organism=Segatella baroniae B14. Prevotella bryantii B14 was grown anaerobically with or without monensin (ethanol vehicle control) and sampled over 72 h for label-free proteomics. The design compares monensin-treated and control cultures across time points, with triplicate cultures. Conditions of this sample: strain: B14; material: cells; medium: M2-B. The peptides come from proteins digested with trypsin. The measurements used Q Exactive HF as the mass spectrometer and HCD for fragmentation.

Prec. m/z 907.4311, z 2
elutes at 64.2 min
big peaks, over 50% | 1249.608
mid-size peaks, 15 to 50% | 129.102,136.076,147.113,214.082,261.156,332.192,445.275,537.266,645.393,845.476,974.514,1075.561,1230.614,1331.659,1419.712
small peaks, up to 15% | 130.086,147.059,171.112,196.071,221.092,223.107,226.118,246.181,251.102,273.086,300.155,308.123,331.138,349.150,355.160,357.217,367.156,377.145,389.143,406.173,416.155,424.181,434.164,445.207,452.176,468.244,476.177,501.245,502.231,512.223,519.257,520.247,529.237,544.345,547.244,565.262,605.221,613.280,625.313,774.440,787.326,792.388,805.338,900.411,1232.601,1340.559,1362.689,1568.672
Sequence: GSSYGIC(+71.04)TEAETVLANK [fairly high, 90%]
Molecular formula: C76H124N20O29S | Theoretical neutral mass: 1812.8564 Da | Matched intensity: 67% | Bonds covered: 13 of 16 | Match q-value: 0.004 | Protein match: Glutamate-1-semialdehyde 2,1-aminomutase (hemL, D8DTV2) | Species: Segatella baroniae
Peak identities:
129.102  y1-H2O
130.086  y1-NH3
136.076  imm(Y)
147.113  y1
171.112  int. GI
214.082  b3-H2O
221.092  int. YG
223.107  int. SY-CO
251.102  int. SY
261.156  y2
308.123  int. SYG
332.192  y3
377.145  b4-H2O
424.181  a5
434.164  b5-H2O
445.275  y4
452.176  b5
537.266  a6
544.345  y5
565.262  b6
625.313  y11++
645.393  y6
774.440  y7
845.476  y8
974.514  y9
1075.561  y10
1249.608  y11
1362.689  y12
1419.712  y13